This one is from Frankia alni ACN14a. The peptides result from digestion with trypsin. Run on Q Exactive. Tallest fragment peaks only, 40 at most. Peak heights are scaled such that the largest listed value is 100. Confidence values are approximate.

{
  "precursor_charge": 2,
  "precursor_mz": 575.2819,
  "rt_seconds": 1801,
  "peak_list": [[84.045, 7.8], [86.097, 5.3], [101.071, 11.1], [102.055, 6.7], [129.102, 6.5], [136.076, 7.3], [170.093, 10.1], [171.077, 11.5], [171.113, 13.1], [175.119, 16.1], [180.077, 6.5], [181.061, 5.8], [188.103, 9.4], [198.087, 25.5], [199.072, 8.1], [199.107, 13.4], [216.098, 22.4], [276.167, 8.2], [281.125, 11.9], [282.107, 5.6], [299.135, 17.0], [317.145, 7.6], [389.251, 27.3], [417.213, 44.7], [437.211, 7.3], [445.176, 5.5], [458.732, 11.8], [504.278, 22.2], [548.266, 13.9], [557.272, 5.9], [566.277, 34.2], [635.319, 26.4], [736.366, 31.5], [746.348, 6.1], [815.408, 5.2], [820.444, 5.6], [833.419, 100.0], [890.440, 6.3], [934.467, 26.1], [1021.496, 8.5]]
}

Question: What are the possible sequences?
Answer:
* QSTPTMDLTR: 0.99

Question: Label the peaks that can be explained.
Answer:
84.045: imm Q-NH3
86.097: imm L/I
101.071: a1
171.113: int(TP-CO)
175.119: y1
188.103: a2
198.087: b2-H2O
199.072: b2-NH3
199.107: int(TP)
216.098: b2
276.167: y2
299.135: b3-H2O
317.145: b3
389.251: y3
417.213: y7 2+
445.176: int(PTMD)
458.732: y8-H2O 2+
504.278: y4
566.277: p-H2O 2+
635.319: y5
736.366: y6
815.408: y7-H2O
833.419: y7
934.467: y8
1021.496: y9

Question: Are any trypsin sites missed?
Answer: The peptide contains none.

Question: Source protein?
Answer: Acyl-CoA dehydrogenase (FRAAL0379, Q0RTP3), residues 242 to 251.

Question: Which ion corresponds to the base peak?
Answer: The peak at m/z 833.419 is the ion y7, which here means the last 7 residues (PTMDLTR), charge 1+.

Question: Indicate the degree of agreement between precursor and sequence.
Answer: The theoretical value, m/z 575.2821, yields a relative error of -0.3 ppm.